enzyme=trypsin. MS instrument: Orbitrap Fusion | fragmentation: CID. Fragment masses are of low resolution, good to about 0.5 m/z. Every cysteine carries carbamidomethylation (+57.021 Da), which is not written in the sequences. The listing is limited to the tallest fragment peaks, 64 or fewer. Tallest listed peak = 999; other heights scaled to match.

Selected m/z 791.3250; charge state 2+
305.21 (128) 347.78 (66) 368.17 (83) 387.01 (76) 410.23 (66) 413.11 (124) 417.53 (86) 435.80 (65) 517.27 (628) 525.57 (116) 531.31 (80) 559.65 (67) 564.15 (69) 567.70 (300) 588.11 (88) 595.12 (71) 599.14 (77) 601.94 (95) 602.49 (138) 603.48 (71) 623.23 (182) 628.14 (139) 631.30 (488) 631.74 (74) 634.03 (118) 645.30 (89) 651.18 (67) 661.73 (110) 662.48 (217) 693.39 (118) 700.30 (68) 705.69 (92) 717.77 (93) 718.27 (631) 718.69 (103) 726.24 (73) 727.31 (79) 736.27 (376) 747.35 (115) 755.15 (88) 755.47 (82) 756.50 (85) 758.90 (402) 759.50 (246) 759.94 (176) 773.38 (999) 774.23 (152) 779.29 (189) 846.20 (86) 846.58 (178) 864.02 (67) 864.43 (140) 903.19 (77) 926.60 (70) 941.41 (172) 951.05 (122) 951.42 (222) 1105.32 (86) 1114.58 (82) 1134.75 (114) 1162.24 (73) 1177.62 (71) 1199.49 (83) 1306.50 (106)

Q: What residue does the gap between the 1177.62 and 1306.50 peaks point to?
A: The gap is 128.88, which matches glutamate (E), residue mass 129.04.

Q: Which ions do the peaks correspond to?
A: 305.21 (y3 +SAK) | 517.27 (y5 +PD) | 631.30 (y6 +N) | 718.27 (y7 +S) | 1177.62 (y11) | 1306.50 (y12 +E) | 623.23 (b5) | 736.27 (b6 +L) | 864.43 (b7 +Q) | 951.42 (b8 +S) | 700.30 (y7-H2O) | 387.01 (b3-H2O) | 595.12 (a5)

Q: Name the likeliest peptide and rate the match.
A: DCEM(ox)ALQSNPDSAK
Confidence in the match: 99%
Other candidates: -

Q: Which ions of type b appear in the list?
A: b5, b6, b7 and b8.

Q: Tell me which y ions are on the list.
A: y3, y5, y6, y7, y11 and y12.

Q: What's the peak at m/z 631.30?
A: For m/z 631.30, the assignment is y6: the last 6 residues (NPDSAK), charge 1+.

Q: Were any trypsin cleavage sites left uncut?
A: No missed cleavages.